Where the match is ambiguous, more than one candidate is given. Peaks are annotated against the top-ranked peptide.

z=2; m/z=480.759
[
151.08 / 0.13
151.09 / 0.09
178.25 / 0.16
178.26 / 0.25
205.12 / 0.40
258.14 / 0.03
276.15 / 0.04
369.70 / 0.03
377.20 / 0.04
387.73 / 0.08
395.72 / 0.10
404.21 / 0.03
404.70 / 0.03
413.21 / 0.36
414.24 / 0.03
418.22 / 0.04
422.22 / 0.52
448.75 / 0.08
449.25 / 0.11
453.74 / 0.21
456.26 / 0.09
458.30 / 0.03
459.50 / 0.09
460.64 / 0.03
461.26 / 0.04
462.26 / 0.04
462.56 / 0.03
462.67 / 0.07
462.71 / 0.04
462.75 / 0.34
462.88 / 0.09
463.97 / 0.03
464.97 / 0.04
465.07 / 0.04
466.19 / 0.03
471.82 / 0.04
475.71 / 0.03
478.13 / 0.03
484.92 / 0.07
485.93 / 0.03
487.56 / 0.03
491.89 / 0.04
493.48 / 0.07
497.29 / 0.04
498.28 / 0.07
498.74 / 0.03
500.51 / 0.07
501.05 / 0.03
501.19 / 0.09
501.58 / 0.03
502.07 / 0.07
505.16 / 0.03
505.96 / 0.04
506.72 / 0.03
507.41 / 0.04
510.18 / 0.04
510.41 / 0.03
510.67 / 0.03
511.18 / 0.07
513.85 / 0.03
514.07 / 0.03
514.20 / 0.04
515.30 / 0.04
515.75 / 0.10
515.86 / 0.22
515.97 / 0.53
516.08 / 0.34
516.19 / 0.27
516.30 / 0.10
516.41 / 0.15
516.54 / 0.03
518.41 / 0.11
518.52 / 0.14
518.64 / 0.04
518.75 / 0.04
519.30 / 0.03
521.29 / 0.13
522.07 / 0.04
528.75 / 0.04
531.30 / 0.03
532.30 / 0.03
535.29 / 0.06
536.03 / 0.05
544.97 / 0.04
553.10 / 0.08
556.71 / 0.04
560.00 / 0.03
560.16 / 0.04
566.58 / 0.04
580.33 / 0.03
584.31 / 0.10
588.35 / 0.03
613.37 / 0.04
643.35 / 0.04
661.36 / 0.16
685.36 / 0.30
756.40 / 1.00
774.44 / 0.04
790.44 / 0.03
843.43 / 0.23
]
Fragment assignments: y2 205.12, y3 276.15, y4 377.20, y6 661.36, y7 774.44, y7++ 387.73, b4 456.26, b5 584.31, b6 685.36, b7 756.40, b8 843.43, b8++ 422.22, y3-H2O 258.14, y6-H2O 643.35, y8-H2O++ 414.24, b7-H2O++ 369.70, b8-H2O++ 413.21
Best match: DALRQTASV
ID confidence: 99%
Other contenders: none in contention
Mods: none | Chemical formula: C39H69N13O15 | Calculated monoisotopic mass: 959.5036 Da | Matched intensity: 36% | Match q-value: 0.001 | Measured neutral mass: 959.503 Da | Residues the ladder does not order: D1-A2

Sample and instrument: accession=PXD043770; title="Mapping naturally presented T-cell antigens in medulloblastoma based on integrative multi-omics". The origin of the sample is Homo sapiens. The sample: material: brain tumor tissue; clinical group: medulloblastoma; extract: HLA class I immunoprecipitation (W6/32). Data were acquired on peptides that had not been treated with a protease. Instrument: Orbitrap Fusion Lumos, CID.